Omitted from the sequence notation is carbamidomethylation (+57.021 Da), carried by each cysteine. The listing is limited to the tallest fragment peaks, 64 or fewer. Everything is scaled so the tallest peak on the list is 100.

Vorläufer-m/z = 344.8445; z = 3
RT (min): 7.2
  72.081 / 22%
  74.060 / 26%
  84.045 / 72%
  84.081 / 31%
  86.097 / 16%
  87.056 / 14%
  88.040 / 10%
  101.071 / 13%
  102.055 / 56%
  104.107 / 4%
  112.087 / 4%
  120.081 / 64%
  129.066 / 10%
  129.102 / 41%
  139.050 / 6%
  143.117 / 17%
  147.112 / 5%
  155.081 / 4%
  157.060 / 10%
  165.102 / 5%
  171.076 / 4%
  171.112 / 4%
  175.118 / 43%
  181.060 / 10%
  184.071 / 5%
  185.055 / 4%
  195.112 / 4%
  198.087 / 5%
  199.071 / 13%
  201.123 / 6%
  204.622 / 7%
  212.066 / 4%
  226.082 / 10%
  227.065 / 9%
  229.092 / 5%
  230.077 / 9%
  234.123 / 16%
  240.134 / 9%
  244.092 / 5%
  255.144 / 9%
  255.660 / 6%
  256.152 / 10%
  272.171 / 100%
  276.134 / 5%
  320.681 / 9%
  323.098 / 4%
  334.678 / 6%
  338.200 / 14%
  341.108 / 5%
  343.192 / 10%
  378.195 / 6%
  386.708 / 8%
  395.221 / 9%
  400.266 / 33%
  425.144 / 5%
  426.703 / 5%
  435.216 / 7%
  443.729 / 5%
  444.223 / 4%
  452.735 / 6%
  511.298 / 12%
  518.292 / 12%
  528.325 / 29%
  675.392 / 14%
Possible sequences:
1. (+42.01)-SNNFQKPR - 0.85
2. none of these - 0.15
Theoretical neutral mass: 1031.5148 Da; Share of listed intensity explained: 62%; Bond coverage: 6 of 7; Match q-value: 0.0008
Annotation: 84.05: imm Q-17 | 84.08: imm K-17 | 87.06: imm N | 101.07: imm Q | 102.06: a1 | 112.09: imm R-17 | 120.08: imm F | 175.12: y1 | 226.08: b2-18 | 227.07: b2-17 | 229.09: internal NN | 244.09: b2 | 255.14: y2-17 | 256.15: y4-17(2+) | 272.17: y2 | 276.13: internal FQ | 338.20: y5(2+) | 341.11: b3-17 | 386.71: y6-17(2+) | 395.22: y6(2+) | 400.27: y3 | 443.73: y7-17(2+) | 511.30: y4-17 | 528.33: y4 | 675.39: y5

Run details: The sample analysed here came from Mus musculus. Recorded for this sample: treatment: anti-MCCA antibody pull-down. Enzymatic digestion was performed using trypsin. Mass spectrometer: Q Exactive. Fragmentation method: HCD.